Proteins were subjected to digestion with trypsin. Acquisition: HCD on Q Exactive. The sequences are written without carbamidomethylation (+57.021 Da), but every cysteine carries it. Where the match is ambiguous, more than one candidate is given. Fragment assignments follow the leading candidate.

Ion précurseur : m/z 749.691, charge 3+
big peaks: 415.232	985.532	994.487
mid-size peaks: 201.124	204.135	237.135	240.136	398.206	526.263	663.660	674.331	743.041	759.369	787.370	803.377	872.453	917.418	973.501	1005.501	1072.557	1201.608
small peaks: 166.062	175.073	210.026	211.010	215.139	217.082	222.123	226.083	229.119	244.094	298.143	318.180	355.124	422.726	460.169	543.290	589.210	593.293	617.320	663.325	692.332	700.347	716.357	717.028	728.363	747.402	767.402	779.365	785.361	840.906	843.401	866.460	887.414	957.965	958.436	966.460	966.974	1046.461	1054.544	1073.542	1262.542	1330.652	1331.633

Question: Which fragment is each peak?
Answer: 175.07 a2+, 201.12 int SL, 204.14 y2+, 217.08 int SE, 226.08 int EN-H2O, 244.09 int EN, 298.14 b3-H2O+, 318.18 y3+, 398.21 y4-NH3+, 415.23 y4+, 460.17 int SEEN, 526.26 y5-NH3+, 543.29 y5+, 674.33 y6+, 759.37 b7+, 785.36 y7-H2O+, 787.37 b14++, 803.38 y7+, 872.45 b8+, 887.41 y15++, 917.42 y8+, 957.97 y17-NH3++, 966.46 y17++, 985.53 b9+, 1046.46 y9+, 1054.54 b10-H2O+, 1072.56 b10+, 1201.61 b11+, 1262.54 y11+, 1330.65 b12+

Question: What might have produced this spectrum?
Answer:
* DSLGTREILSEENEMQPNGK	99%

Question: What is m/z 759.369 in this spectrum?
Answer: At m/z 759.369: b7+, corresponding to the first 7 residues (DSLGTRE), charge 1+.